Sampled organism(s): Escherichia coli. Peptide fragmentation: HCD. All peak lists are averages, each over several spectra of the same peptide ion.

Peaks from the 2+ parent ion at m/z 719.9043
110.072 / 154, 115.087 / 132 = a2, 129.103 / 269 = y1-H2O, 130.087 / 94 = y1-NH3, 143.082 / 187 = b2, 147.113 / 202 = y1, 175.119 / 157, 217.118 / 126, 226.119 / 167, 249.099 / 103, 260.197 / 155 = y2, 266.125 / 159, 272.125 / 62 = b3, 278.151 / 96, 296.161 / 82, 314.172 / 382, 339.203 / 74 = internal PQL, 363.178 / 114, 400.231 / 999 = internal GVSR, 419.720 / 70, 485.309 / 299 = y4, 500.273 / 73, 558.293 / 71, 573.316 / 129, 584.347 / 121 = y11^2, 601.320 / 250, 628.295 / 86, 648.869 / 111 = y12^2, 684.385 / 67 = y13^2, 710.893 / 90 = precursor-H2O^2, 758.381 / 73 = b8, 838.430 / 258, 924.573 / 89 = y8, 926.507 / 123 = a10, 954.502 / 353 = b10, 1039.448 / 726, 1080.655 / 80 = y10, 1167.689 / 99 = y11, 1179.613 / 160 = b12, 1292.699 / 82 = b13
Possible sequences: {"AAESGVSRPVPQLK": "99%"}
Modified residues: none; Molecular formula: C62H107N19O20; Calculated mass: 1437.7940 Da; Share of listed intensity explained: 55%; Cleavages seen: 9 of 13; Organism: Escherichia coli